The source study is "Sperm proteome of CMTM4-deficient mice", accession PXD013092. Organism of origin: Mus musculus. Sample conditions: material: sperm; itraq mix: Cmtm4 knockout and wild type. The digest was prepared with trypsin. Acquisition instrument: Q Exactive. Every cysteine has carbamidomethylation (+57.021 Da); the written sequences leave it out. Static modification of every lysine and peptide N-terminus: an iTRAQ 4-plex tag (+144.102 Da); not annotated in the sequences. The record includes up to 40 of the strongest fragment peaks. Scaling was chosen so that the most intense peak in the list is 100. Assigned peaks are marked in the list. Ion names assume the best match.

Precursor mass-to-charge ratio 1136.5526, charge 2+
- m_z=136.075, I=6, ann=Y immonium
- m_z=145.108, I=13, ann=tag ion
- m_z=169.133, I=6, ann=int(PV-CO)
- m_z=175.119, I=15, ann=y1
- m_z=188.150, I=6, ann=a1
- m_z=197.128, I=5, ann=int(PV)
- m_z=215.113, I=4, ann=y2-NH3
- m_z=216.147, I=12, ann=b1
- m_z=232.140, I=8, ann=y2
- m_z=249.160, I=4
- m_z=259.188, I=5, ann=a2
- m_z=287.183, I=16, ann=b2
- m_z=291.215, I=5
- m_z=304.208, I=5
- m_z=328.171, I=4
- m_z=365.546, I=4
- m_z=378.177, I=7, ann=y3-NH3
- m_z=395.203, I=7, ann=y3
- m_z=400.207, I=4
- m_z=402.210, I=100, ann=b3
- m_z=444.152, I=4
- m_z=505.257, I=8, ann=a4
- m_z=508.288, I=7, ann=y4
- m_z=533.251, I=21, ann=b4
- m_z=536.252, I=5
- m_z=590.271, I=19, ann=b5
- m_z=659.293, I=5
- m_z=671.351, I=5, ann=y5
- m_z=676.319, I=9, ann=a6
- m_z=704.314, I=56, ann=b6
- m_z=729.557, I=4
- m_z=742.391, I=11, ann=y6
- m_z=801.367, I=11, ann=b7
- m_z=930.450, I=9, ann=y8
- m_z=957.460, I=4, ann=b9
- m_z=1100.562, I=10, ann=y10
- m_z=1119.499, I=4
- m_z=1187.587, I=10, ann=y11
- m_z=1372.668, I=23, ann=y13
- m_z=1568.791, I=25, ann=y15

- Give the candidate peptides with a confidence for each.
  AADMGNPVGQSGLGMAYLYGR
Posterior probability: 99%
Lower-ranked matches: none in contention

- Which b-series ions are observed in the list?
  b1, b2, b3, b4, b5, b6, b7 and b9.

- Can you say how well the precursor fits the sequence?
  Calculated m/z 1136.5522 implies an error of +0.4 ppm.